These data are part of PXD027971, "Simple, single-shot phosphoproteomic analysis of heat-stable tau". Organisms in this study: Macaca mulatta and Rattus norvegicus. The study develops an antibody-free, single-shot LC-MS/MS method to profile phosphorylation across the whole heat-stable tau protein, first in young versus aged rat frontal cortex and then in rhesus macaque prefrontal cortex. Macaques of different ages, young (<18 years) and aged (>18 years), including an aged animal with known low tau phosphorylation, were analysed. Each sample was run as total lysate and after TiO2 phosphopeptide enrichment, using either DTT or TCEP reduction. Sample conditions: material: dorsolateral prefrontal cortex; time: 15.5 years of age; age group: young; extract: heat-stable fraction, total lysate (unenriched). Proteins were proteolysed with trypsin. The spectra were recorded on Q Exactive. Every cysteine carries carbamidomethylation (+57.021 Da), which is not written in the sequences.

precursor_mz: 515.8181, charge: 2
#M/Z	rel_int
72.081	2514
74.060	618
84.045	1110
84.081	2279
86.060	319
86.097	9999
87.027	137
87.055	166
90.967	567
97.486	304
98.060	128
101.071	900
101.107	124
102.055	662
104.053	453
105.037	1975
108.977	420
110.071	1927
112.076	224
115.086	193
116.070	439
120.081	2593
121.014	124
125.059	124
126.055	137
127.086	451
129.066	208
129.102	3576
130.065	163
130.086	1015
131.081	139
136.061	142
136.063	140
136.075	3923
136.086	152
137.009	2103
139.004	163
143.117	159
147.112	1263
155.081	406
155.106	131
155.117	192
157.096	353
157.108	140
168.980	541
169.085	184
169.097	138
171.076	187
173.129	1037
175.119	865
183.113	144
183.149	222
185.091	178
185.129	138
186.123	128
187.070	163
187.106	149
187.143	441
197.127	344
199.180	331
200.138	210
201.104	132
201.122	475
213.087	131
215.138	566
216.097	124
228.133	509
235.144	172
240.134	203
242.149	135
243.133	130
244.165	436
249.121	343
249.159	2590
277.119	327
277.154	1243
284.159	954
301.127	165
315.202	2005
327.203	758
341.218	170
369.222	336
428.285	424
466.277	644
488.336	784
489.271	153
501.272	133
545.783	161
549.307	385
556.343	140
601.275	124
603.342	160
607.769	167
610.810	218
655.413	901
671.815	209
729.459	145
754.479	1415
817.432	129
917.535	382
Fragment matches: 86.097 (immonium L/I), 136.075 (immonium Y), 129.102 (y1-H2O), 249.159 (a2), 72.081 (immonium V), 84.081 (immonium K-NH3), 315.202 (y3), 754.479 (y7), 147.112 (y1), 277.154 (b2), 84.045 (immonium Q-NH3), 130.086 (y1-NH3), 655.413 (y6), 101.071 (immonium Q), 327.203 (int. VVQ), 228.133 (int. VQ), 201.122 (y2-NH3), 428.285 (y4), 917.535 (y8), 200.138 (y2-H2O), 341.218 (int. VQL), 603.342 (b5), 556.343 (y5), 169.097 (int. PA), 242.149 (int. QL), 101.107 (immonium K)
Call: IYVVQLPAK, probability 0.99
Formula: C50H83N11O12
Error: -0.6 ppm
Matched intensity: 57%
Bond coverage: 7 of 8
Precursor neutral mass: 1029.622 Da
Cleavage: one end was not made by the enzyme
Order not shown by the fragments: P7-A8